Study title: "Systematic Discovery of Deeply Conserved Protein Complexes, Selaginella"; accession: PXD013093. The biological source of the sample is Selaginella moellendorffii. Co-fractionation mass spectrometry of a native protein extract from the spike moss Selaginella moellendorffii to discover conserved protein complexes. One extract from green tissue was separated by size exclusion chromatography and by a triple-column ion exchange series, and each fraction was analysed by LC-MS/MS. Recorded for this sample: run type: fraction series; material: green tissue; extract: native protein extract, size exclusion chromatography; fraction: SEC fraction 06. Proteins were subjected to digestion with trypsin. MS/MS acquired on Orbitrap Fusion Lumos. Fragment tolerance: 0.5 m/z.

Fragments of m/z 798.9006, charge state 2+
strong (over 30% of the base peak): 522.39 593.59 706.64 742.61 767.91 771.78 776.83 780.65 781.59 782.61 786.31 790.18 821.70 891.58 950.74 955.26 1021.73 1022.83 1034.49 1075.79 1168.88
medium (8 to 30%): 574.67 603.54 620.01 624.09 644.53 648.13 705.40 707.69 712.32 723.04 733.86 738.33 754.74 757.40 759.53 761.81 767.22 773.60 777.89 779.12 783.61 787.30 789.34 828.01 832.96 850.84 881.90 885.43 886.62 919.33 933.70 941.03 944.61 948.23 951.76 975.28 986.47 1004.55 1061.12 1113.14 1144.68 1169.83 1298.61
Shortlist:
1. LGEEFAEDLASFLR (99%)
Modifications: none
Formula: C72H109N17O24
Theoretical neutral mass: 1595.7831 Da
Mass error: +2.2 ppm
Bond coverage: 8 of 13
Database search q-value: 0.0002
Observed mass: 1595.787 Da
Peak labels: 522.39 is y4, 593.59 is y5, 706.64 is y6, 821.70 is y7, 950.74 is y8, 1021.73 is y9, 1168.88 is y10, 742.61 is y13++, 891.58 is b8, 1075.79 is b10, 933.70 is y8-NH3, 1144.68 is b11-H2O, 790.18 is p-H2O++, 707.69 is y6 iso1, 951.76 is y8 iso1, 1022.83 is y9 iso1, 1169.83 is y10 iso1